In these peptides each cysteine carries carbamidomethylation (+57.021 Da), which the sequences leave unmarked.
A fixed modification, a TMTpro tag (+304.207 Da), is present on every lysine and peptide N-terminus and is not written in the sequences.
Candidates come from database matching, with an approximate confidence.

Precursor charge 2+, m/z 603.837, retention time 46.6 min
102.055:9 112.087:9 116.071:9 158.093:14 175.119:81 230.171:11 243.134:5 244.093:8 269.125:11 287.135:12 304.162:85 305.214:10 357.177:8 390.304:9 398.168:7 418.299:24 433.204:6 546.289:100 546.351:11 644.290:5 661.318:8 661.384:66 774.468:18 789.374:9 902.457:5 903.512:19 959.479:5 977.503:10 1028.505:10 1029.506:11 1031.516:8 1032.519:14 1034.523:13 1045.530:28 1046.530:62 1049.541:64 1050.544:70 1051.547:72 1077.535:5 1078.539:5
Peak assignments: 175.119 -> y1, 304.162 -> y2, 433.204 -> y3, 546.289 -> y4, 661.318 -> y5, 789.374 -> y6, 418.299 -> b1, 661.384 -> b3, 774.468 -> b4, 903.512 -> b5, 158.093 -> y1-NH3, 287.135 -> y2-NH3, 644.290 -> y5-NH3, 390.304 -> a1, 243.134 -> int. LE, 244.093 -> int. QD, 357.177 -> int. QDL, 102.055 -> imm(E), 112.087 -> imm(R-NH3), 305.214 -> whole tag
Candidate: LQDLEER
Certainty: 80%
Runners-up: LQDIEER [20%]
These differ only by I and L, which have the same mass.

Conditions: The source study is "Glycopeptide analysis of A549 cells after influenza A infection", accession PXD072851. Cells lysed in strong lysis buffer, trypsin digestion, TMT labelling, glycopeptide enrichment with phenylboronic acid beads (glyco proteome), off-line pre-fractionation, nano-LC-MS/MS on Orbitrap (Q Exactive Plus / Exploris 480). Conditions of this sample: organism: Homo sapiens; influenza A virus; strain: A549; material: cells; fraction: F14. Proteins were proteolysed with trypsin. Fragmentation was carried out by HCD.